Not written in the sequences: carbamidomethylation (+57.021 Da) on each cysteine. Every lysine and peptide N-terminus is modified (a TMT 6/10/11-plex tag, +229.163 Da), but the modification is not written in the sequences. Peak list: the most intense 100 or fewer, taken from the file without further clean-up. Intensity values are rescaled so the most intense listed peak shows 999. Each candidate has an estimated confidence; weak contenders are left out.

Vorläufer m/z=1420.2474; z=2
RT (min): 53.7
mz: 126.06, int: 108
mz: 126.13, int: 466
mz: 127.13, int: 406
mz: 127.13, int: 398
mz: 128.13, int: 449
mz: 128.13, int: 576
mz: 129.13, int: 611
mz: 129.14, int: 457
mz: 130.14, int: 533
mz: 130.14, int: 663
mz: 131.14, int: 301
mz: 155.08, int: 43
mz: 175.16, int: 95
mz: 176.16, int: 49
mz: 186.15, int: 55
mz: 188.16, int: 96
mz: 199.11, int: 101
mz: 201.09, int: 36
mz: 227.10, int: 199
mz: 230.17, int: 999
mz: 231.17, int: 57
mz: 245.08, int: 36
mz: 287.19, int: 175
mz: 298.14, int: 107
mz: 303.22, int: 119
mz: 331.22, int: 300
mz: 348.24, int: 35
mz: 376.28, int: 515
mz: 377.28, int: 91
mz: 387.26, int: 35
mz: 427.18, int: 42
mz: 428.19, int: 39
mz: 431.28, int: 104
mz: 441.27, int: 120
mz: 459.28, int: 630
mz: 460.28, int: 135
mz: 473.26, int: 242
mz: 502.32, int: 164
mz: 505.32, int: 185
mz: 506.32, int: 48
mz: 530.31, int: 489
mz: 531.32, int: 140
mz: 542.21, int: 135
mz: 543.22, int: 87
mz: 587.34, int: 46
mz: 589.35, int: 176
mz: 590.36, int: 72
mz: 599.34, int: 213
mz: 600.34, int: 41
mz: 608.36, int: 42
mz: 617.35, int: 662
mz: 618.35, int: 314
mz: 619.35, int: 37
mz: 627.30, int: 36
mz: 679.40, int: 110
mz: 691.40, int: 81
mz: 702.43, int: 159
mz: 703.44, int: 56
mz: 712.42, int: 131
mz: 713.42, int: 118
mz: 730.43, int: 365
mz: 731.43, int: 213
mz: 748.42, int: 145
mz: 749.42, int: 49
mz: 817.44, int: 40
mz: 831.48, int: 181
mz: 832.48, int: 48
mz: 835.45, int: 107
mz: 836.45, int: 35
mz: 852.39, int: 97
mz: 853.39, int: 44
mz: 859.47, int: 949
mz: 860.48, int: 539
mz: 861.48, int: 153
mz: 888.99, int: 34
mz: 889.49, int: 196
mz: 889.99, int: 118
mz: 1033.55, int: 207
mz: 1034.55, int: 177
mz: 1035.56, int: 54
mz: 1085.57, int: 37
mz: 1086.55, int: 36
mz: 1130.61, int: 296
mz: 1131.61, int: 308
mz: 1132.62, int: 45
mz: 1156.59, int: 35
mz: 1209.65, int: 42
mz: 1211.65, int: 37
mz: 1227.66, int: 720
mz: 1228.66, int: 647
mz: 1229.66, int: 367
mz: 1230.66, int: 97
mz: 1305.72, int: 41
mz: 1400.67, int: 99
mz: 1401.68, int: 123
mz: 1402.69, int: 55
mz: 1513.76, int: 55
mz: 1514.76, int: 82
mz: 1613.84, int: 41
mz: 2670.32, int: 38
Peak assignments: {"376.28": "y1 +K", "505.32": "y2 +E", "691.40": "y3 +W", "748.42": "y4 +G", "835.45": "y5 +S", "1033.55": "y7 +PT", "1130.61": "y8 +P", "1227.66": "y9 +P", "331.22": "b1 +T", "459.28": "b2 +Q", "530.31": "b3 +A", "617.35": "b4 +S", "730.43": "b5 +L", "859.47": "b6 +E", "1085.57": "b8 +PE", "1400.67": "b11 +AED", "1513.76": "b12 +L", "817.44": "y5-H2O", "1209.65": "y9-H2O", "441.27": "b2-H2O", "599.34": "b4-H2O", "712.42": "b5-H2O", "303.22": "a1", "431.28": "a2", "502.32": "a3", "589.35": "a4", "702.43": "a5", "831.48": "a6", "199.11": "internal PT", "201.09": "internal EA", "227.10": "internal EP", "245.08": "internal ED", "298.14": "internal PEA", "427.18": "internal EPEA", "542.21": "internal PEAED", "230.17": "tag ion", "126.13": "reporter ion", "127.13": "reporter ion", "127.13": "reporter ion", "128.13": "reporter ion", "128.13": "reporter ion", "129.13": "reporter ion", "129.14": "reporter ion", "130.14": "reporter ion", "130.14": "reporter ion", "131.14": "reporter ion", "231.17": "tag ion M+1", "377.28": "y1 M+1", "460.28": "b2 M+1", "506.32": "y2 M+1", "531.32": "b3 M+1", "543.22": "internal PEAED M+1", "590.36": "a4 M+1", "600.34": "b4-H2O M+1", "618.35": "b4 M+1", "619.35": "b4 M+2", "703.44": "a5 M+1", "713.42": "b5-H2O M+1", "731.43": "b5 M+1", "749.42": "y4 M+1", "832.48": "a6 M+1", "860.48": "b6 M+1", "861.48": "b6 M+2", "1034.55": "y7 M+1", "1035.56": "y7 M+2", "1131.61": "y8 M+1", "1132.62": "y8 M+2", "1228.66": "y9 M+1", "1229.66": "y9 M+2", "1230.66": "y9 M+3", "1401.68": "b11 M+1", "1402.69": "b11 M+2", "1514.76": "b12 M+1"}
Peptide candidates:
- TQASLEPEAEDLVPPPTSGWEK: 99%
Modified residues: only the fixed ones | Formula: C121[13C]8H201N27[15N]2O42 | Precursor mass error: +3.9 ppm | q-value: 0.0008 | Source protein: Cardiomyopathy-associated protein 5 (Cmya5, Q70KF4) | Taxon: Mus musculus | Order taken from the database: P7-E8, A9-D11, P16-T17

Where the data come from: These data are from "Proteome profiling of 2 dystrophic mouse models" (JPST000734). Origin (species): Mus musculus. The sample: strain: C57BL/6 background; material: tibialis anterior muscle; health: mixed: healthy and Duchenne muscular dystrophy models; multiplexed genotypes: wild type, mdx, mdx52 (3 mice each); fraction: IEF fraction 18. The proteins underwent trypsin digestion. Instrument: Q Exactive; fragmentation: HCD.